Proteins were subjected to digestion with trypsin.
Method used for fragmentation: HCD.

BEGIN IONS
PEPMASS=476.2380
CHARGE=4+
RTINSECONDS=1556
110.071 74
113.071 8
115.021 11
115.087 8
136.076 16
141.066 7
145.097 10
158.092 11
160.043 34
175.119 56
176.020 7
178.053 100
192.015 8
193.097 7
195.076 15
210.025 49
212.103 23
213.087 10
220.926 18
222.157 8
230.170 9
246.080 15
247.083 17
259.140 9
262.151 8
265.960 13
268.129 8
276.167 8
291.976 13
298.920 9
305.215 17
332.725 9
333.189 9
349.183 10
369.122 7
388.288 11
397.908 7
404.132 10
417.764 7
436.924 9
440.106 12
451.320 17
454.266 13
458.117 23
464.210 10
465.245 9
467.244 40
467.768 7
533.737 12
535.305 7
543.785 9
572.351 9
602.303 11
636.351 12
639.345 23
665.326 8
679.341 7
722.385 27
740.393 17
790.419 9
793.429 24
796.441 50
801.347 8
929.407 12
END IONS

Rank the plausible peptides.
[TMTpro]-ETTVTHQEAHDSSR (secure)

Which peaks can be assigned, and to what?
y1 = 175.119, y2 = 262.151, y3 = 349.183, y4 = 464.210, y7 = 801.347, y8 = 929.407, y9 2+ = 533.737, b2 = 535.305, b3 = 636.351, y1-NH3 = 158.092, immonium H = 110.071, intact tag = 305.215

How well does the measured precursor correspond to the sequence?
The calculated value is m/z 476.2373, and the resulting error is +1.5 ppm.